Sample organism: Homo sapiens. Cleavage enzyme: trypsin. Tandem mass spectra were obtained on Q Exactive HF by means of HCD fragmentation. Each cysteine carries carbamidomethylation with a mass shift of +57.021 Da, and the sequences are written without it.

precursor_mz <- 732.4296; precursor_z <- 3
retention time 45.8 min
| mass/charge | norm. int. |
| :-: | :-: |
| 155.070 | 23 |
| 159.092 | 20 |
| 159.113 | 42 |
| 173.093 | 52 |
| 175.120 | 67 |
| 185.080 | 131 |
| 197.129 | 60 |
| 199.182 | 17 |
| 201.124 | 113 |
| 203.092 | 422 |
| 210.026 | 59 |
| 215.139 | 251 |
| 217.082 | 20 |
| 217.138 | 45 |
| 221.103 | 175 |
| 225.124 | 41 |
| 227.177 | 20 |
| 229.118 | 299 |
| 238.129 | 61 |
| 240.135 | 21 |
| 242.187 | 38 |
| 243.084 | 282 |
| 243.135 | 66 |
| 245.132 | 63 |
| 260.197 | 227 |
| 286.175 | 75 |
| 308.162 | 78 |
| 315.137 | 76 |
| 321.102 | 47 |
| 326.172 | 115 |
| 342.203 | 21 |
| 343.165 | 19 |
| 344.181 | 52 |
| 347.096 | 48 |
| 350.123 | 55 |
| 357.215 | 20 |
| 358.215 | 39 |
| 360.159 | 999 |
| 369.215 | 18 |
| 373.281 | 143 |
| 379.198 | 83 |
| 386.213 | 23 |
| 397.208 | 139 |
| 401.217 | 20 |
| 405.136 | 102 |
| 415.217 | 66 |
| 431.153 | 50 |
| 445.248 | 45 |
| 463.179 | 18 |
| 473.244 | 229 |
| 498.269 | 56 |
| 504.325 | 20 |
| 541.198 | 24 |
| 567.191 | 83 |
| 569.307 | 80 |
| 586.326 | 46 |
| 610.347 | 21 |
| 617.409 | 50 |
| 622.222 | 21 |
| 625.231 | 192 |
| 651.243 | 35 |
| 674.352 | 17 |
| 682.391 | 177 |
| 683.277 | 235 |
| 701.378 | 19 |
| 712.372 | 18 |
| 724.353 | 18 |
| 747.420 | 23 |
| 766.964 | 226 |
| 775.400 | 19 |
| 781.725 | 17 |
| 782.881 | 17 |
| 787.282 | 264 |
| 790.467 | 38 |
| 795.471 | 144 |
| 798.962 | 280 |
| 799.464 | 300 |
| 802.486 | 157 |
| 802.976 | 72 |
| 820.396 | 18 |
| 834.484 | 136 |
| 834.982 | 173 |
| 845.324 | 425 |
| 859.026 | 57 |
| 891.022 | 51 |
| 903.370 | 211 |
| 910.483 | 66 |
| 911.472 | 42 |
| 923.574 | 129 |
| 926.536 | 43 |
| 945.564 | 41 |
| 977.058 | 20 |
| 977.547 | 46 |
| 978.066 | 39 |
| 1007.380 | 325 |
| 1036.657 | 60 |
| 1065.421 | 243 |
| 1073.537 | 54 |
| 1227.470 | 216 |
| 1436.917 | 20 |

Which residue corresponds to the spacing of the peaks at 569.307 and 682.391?
The gap comes to 113.084. The residue that fits is leucine or isoleucine (L/I), residue mass 113.084.

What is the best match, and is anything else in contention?
EITALAPSTM[Oxidation]KIKIIAPPER
Confidence: 90%

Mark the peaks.
* 175.120 = y1
* 401.217 = y3
* 498.269 = y4
* 569.307 = y5
* 682.391 = y6
* 795.471 = y7
* 923.574 = y8
* 1036.657 = y9
* 798.962 = y14^2+
* 834.484 = y15^2+
* 891.022 = y16^2+
* 926.536 = y17^2+
* 977.058 = y18^2+
* 243.135 = b2
* 344.181 = b3
* 415.217 = b4
* 766.964 = y14-CH4SO^2+
* 802.486 = y15-CH4SO^2+
* 859.026 = y16-CH4SO^2+
* 225.124 = b2-H2O
* 326.172 = b3-H2O
* 397.208 = b4-H2O
* 215.139 = a2
* 799.464 = y14^2+ M+1
* 834.982 = y15^2+ M+1

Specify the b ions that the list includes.
b2, b3 and b4.

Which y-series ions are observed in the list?
y1, y3, y4, y5, y6, y7, y8, y9, y14, y15, y16, y17 and y18.

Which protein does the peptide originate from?
Actin, cytoplasmic 2 (ACTG1, P63261), residues 316 to 335 (shared; other genes: 5).